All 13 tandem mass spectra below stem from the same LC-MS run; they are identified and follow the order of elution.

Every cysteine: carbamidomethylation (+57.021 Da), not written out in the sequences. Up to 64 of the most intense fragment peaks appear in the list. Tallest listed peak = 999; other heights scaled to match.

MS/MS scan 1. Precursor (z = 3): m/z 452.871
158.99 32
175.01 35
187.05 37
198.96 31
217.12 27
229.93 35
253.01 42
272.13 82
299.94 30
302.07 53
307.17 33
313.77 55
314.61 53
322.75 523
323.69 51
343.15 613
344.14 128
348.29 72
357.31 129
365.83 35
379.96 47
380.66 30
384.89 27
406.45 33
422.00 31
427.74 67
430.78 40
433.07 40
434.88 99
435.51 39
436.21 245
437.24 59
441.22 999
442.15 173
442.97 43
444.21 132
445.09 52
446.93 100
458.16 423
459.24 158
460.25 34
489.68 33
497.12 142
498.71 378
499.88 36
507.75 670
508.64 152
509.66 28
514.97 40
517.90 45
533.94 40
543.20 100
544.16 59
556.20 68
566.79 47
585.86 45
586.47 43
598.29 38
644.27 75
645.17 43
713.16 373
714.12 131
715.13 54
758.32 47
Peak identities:
y1	175.01
y2	272.13
y3	343.15
y4	458.16
y5	644.27
y5^2	322.75
y7^2	430.78
b2	253.01
b4	497.12
b5	598.29
b6	713.16
b6^2	357.31
b8^2	507.75
b9^2	543.20
b8-H2O^2	498.71
b7-H2O^2 or y4-NH3	441.22
precursor-H2O^3	446.93
immonium W	158.99
y4 13C	459.24
b6 13C	714.12
Assignment: DHIMTDWDAPR (near certain)
Mods: none | Observed mass: 1355.591 Da | Order taken from the database: D1-H2, I3-M4

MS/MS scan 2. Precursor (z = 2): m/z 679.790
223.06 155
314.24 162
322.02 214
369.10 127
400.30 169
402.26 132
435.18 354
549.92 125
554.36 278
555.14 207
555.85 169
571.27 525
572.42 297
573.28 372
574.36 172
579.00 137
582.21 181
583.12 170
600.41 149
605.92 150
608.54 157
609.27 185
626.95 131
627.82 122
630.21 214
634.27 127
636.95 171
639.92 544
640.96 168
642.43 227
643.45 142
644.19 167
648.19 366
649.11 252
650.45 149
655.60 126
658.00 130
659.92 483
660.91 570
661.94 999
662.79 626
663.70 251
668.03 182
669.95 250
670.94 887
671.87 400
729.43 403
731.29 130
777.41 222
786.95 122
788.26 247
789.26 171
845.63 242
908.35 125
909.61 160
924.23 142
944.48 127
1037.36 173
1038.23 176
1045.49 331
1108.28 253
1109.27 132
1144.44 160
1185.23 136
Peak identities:
y3	435.18
y5	648.19
y6	777.41
y7	908.35
y8	1037.36
y9	1108.28
b3	322.02
b5	582.21
b8	924.23
y5-H2O	630.21
b9-NH3	1038.23
a2	223.06
precursor-H2O^2	670.94
y9 13C	1109.27
Assignment: SYAEMENVMER (near certain)
Mods: none | Observed mass: 1357.565 Da | Order taken from the database: S1-Y2, N7-V8, M9-R11

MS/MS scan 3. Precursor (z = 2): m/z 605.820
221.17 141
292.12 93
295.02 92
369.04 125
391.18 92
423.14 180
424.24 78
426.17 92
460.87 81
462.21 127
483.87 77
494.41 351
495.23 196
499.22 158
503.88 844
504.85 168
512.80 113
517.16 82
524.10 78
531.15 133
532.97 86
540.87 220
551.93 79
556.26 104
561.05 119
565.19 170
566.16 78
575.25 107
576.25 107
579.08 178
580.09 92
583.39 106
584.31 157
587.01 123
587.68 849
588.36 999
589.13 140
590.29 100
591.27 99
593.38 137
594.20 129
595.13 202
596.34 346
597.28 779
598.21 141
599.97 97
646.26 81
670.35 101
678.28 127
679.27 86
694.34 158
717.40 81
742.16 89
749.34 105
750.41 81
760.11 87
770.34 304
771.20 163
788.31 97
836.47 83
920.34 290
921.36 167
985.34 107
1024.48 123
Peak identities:
y3	423.14
y4	494.41
y5	565.19
y6	678.28
y7	749.34
y8	836.47
y10	1024.48
y10^2	512.80
y11^2	556.26
b5	462.21
b7	646.26
b8	717.40
b9	788.31
y10-H2O^2	503.88
b9-H2O	770.34
precursor-H2O^2	596.34
y5 13C	566.16
b9-H2O 13C	771.20
Assignment: VSTSSALAAFEK (near certain)
Mods: none | Observed mass: 1209.625 Da | Order taken from the database: T3-S4, F10-K12

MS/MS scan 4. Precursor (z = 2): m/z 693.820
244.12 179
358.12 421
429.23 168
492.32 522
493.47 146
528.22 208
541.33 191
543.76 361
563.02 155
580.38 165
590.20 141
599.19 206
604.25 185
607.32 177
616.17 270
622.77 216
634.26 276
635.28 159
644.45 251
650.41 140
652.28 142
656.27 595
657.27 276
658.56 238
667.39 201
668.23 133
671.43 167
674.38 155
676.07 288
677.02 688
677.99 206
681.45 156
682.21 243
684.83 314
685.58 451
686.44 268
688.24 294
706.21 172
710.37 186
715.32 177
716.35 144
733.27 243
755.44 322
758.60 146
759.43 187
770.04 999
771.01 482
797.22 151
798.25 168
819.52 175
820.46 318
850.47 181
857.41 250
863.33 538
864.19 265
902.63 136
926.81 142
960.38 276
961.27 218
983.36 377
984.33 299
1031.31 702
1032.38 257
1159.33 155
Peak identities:
y5	634.26
y6	797.22
y7	960.38
y8	1031.31
y9	1159.33
y9^2	580.38
b5	590.20
y2-H2O	244.12
b7-H2O	850.47
precursor-H2O^2	684.83
y8 13C	1032.38
Assignment: NLQAYYDAWDK (very likely)
Mods: none | Observed mass: 1385.625 Da | Order taken from the database: N1-L2, D7-K11

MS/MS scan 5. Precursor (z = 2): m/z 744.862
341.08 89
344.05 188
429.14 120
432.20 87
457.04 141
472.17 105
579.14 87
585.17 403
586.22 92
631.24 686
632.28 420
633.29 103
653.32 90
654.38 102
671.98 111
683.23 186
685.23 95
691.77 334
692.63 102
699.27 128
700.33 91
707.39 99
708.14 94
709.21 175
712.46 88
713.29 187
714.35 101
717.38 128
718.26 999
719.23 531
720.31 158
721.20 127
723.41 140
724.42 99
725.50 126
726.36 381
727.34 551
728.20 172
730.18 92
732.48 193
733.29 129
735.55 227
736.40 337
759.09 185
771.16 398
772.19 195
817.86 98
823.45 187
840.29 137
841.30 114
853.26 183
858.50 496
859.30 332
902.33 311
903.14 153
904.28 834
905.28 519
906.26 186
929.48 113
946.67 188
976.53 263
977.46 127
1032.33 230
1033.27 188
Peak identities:
y5	631.24
y6	718.26
y7	904.28
y8	1032.33
b3	344.05
b4	457.04
b5	585.17
b6	771.16
b7-H2O	840.29
a4	429.14
b5 13C	586.22
y6 13C	719.23
b6 13C	772.19
y7 13C	905.28
y8 13C	1033.27
Assignment: IDDLQWSPDMLR (very likely)
Mods: none | Observed mass: 1487.709 Da | Order taken from the database: I1-D3, P8-R12

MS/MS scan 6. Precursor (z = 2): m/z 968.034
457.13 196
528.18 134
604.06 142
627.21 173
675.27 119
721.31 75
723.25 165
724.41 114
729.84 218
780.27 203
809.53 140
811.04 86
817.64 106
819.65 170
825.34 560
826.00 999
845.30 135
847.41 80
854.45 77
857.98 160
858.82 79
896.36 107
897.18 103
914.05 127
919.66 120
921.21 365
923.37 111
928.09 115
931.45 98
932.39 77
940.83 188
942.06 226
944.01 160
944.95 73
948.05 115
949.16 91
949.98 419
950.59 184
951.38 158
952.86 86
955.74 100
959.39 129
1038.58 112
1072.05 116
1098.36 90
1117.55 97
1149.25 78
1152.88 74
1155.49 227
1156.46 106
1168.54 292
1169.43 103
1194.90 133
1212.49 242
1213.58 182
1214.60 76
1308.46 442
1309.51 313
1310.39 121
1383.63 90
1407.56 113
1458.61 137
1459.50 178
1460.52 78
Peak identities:
y4	457.13
y5	604.06
y6	675.27
y8	845.30
y12	1155.49
y13	1212.49
y18^2	825.34
b7	723.25
b8	780.27
y12 13C	1156.46
y13 13C	1213.58
Assignment: WVPVAGIGPGGVAVAFPNAR (very likely)
Mods: none | Observed mass: 1934.053 Da | Order taken from the database: W1-V2, P3-I7, P9-V12, A13-V14, P17-R20

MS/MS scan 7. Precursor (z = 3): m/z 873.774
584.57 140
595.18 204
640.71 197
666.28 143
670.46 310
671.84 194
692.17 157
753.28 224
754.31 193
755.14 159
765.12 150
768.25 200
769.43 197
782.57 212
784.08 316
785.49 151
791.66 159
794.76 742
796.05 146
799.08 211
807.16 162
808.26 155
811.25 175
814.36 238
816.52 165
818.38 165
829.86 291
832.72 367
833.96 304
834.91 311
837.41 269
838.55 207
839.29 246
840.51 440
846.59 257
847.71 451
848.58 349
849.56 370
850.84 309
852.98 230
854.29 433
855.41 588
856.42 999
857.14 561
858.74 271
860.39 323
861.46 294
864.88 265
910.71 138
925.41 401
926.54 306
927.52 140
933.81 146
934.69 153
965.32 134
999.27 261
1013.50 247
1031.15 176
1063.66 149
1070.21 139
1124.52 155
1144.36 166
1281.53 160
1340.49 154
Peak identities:
y5	595.18
y6	666.28
y7	753.28
y8	854.29
y9	925.41
y13^2	670.46
b12^2	584.57
b13^2	640.71
b23^2	1144.36
y8-NH3	837.41
b16-H2O^2 or y15-H2O^2	782.57
y15^2 or b16^2	791.66
Assignment: IHSGSVLASGEELPFGIATSAFDGTR (very likely)
Mods: none | Observed mass: 2618.300 Da | Order taken from the database: I1-E12, P14-I17, F22-D23, G24-R26

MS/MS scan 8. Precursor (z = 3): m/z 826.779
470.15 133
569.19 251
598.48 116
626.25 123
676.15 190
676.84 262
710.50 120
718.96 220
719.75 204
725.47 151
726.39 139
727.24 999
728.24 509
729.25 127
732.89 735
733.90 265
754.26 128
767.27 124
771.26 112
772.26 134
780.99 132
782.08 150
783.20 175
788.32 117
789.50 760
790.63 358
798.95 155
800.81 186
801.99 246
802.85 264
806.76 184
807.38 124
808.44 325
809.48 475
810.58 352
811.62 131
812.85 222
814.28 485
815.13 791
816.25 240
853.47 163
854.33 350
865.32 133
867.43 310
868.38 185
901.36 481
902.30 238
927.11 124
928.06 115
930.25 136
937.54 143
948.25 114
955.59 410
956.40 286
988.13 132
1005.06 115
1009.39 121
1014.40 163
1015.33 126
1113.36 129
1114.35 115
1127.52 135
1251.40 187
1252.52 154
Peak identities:
y6	727.24
y7	814.28
y8	901.36
y9	1014.40
y10	1127.52
y17^2	927.11
y18^2	955.59
y19^2	1005.06
b4	470.15
b5	569.19
b6	626.25
b13^2	676.15
b14^2	732.89
b15^2	789.50
b17-H2O^2	867.43
y6 13C	728.24
y8 13C	902.30
y9 13C	1015.33
Assignment: NILEVGPENASQVILSSPVLNER (very likely)
Mods: none | Observed mass: 2477.315 Da | Order taken from the database: N1-E4, P7-V13, P18-R23

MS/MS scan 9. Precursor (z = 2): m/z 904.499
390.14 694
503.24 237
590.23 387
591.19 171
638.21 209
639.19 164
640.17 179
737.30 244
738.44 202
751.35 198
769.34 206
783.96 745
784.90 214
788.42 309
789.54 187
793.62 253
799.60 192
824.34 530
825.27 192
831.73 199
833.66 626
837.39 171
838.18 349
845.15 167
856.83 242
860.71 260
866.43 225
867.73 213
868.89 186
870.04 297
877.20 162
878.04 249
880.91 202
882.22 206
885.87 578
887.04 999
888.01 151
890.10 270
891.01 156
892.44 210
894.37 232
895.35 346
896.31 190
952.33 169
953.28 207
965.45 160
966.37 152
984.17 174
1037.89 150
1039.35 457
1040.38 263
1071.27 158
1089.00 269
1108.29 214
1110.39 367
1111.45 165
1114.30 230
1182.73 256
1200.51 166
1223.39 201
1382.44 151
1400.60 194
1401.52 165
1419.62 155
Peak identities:
y3	390.14
y4	503.24
y5	590.23
y6	737.30
y7	824.34
y8	952.33
y9	1039.35
y10	1110.39
b8	769.34
b8-H2O	751.35
b12-H2O	1200.51
precursor-H2O^2	895.35
y5 13C	591.19
y7 13C	825.27
y9 13C	1040.38
y10 13C	1111.45
Assignment: LSLLSALASQSFSLSQR (near certain)
Mods: none | Observed mass: 1806.983 Da | Order taken from the database: L1-L7, S15-R17

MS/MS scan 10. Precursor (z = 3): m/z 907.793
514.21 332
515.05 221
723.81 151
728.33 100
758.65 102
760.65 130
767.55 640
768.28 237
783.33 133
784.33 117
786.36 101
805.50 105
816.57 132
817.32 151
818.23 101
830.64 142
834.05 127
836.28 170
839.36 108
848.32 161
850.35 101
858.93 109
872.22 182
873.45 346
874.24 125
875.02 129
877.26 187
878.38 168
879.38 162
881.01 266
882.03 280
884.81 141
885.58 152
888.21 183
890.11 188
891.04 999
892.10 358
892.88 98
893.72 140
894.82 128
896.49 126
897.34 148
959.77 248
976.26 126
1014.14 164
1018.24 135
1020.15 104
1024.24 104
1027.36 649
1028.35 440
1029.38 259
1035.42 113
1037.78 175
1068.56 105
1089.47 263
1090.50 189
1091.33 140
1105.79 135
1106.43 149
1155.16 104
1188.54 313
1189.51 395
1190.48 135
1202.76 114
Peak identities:
y7	728.33
y10	1027.36
y10^2	514.21
y14^2	723.81
y15^2	767.55
y17^2	873.45
y20^2	1024.24
y21^2	1105.79
b9	976.26
b10	1089.47
b11	1188.54
b17^2	896.49
b23^2	1202.76
b7-H2O	786.36
y10 13C	1028.35
b10 13C	1090.50
Assignment: AVDLLYETALVSSGFQPDSPAELGNK (very likely)
Mods: none | Observed mass: 2720.357 Da | Order taken from the database: A1-L5, E7-A9, S13-Q16, D18-S19, P20-L23, G24-K26

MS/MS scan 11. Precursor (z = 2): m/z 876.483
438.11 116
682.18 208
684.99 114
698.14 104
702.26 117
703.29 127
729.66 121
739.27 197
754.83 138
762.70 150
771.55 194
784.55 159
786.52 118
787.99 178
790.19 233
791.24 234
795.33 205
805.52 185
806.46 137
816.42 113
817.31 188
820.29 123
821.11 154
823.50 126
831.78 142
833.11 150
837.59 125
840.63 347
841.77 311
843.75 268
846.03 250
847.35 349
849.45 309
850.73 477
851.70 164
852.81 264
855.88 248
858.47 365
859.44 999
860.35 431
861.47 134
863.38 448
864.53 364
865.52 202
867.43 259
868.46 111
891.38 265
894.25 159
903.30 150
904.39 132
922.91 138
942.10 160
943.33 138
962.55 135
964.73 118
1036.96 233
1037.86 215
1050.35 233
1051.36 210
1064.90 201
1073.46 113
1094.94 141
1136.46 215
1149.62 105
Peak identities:
y6	703.29
y7	790.19
y8	903.30
y9	1050.35
y10	1149.62
b7	702.26
b8	849.45
b9	962.55
precursor-H2O^2	867.43
Assignment: LPFSGTVFLSLNDLTK (very likely)
Mods: none | Observed mass: 1750.951 Da | Order taken from the database: L1-T6, L11-K16

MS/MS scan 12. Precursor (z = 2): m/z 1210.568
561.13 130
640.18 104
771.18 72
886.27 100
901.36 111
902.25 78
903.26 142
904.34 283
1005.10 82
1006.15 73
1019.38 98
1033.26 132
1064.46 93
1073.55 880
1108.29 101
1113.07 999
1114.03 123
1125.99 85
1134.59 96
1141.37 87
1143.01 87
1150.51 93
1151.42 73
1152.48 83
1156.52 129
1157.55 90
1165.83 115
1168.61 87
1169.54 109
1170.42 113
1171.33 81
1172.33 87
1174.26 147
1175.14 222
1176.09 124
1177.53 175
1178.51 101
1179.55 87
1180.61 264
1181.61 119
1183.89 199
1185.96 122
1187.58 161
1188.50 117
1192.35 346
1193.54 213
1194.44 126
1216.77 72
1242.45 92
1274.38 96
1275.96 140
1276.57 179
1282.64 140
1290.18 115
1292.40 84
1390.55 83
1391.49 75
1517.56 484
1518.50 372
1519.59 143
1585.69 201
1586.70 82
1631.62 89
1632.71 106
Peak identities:
y5	640.18
y7	901.36
y9	1177.53
y10	1292.40
y12	1517.56
y13	1631.62
b5	561.13
b8	903.26
b7-H2O	771.18
b8-NH3	886.27
y7 13C	902.25
y9 13C	1178.51
y12 13C	1518.50
y13 13C	1632.71
Assignment: SMQLTDLNPQDYLNFYCLGK (very likely)
Mods: only the fixed ones | Observed mass: 2419.121 Da | Order taken from the database: S1-T5, D6-L7, P9-Q10, Y12-L13, N14-F15, Y16-K20

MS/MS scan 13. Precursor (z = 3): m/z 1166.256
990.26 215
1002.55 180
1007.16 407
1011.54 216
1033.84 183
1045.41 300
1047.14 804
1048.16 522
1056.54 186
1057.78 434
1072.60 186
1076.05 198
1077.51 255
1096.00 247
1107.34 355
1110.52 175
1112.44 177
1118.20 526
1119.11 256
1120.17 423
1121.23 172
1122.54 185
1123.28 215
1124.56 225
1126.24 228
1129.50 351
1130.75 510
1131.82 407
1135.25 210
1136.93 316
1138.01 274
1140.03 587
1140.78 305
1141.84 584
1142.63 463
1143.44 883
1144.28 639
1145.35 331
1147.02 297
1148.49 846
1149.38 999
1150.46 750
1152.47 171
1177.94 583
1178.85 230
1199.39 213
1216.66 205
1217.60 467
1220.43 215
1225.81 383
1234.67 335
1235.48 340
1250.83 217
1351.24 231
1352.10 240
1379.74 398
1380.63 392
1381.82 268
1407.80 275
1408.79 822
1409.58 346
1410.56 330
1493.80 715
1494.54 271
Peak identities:
y21^2	1149.38
y22^2	1177.94
y25^2	1351.24
y26^2	1379.74
b20^2	990.26
b22^2	1110.52
b24^2	1225.81
Assignment: DVIAIGIGGSFLGPLFVHNALQTEPEAAECASGR (very likely)
Mods: only the fixed ones | Observed mass: 3495.746 Da | Order taken from the database: D1-G8, S10-L12, P14-A20, L21-Q22, T23-E24, P25-R34

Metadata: enzyme=trypsin. The experiment used CID for fragmentation. The fragment scans are low resolution (about ±0.5 m/z).